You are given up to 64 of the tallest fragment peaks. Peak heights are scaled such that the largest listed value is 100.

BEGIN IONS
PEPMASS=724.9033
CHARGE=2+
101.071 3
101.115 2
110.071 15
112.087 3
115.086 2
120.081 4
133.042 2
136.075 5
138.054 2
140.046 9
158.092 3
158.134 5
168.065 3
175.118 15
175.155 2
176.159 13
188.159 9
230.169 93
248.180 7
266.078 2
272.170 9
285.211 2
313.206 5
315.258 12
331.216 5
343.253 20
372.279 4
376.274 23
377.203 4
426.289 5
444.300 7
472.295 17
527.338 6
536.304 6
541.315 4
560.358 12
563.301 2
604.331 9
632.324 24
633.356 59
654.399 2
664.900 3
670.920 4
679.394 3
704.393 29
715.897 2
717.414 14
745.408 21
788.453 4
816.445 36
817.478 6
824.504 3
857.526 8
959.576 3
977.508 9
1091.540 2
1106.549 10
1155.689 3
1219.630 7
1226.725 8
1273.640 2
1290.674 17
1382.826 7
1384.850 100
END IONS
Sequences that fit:
1. [+229.1629]-LEC[+57.0215]IAPC[+57.0215]K[+229.1629] (confidence 99%)
Mods: a TMT 6/10/11-plex tag on the N-terminus, carbamidomethylation on C3, carbamidomethylation on C7 and a TMT 6/10/11-plex tag on K8
Molecular formula: C57[13C]8H111N13[15N]2O17S2
Calculated mass: 1447.7933 Da
Precursor mass error: -0.9 ppm
Share of listed intensity explained: 55%
Cleavages seen: 7 of 7
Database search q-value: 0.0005
Source protein: Uncharacterized protein (NEMVEDRAFT_v1g120076, A7SIZ7)
Taxon: Nematostella vectensis
Residues the ladder does not order: none
Interpreted peaks:
m/z 133.042: imm C(cam)
m/z 230.169: intact tag
m/z 315.258: a1
m/z 343.253: b1
m/z 376.274: y1
m/z 444.300: a2
m/z 472.295: b2
m/z 536.304: y2
m/z 604.331: a3
m/z 632.324: b3
m/z 633.356: y3
m/z 704.393: y4
m/z 715.897: prec-H2O^2+
m/z 717.414: a4
m/z 745.408: b4
m/z 788.453: a5
m/z 816.445: b5
m/z 817.478: y5
m/z 977.508: y6
m/z 1106.549: y7

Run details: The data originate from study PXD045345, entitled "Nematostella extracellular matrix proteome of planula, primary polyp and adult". Taxon: Nematostella vectensis. Conditions of this sample: material: decellularized mesoglea (extracellular matrix). enzyme=trypsin. These spectra were measured on Q Exactive.